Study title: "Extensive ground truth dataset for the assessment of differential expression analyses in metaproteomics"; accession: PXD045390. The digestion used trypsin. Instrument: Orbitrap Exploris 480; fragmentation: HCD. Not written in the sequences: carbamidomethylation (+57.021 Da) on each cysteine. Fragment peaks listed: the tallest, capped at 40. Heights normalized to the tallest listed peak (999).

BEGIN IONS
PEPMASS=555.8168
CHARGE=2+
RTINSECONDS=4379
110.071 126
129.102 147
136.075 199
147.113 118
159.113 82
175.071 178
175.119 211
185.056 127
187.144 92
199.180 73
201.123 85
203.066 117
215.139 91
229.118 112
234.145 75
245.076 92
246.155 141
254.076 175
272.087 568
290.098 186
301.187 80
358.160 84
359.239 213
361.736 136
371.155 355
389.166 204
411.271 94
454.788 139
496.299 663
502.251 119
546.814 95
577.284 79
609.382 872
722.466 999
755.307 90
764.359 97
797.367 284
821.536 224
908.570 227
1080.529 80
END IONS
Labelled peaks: y1 +R = 175.119 | y2 +A = 246.155 | y3 +L = 359.239 | y4 +H = 496.299 | y5 +L = 609.382 | y6 +L = 722.466 | y6^2+ = 361.736 | y7 +V = 821.536 | y7^2+ = 411.271 | y8 +S = 908.570 | y8^2+ = 454.788 | b2 +DS = 203.066 | b3 +S = 290.098 | b4 +V = 389.166 | b5 +L = 502.251 | b2-H2O = 185.056 | b3-H2O = 272.087 | b4-H2O = 371.155 | a2 = 175.071 | parent-H2O^2+ = 546.814 | imm(H) = 110.071
Top candidate: DSSVLLHLAR
Reliability: near certain
Other candidates: nothing close
Mods: none
Monoisotopic mass: 1109.6193 Da
Explained intensity: 74%
Bond coverage: 8 of 9
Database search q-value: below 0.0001
Order not shown by the fragments: D1-S2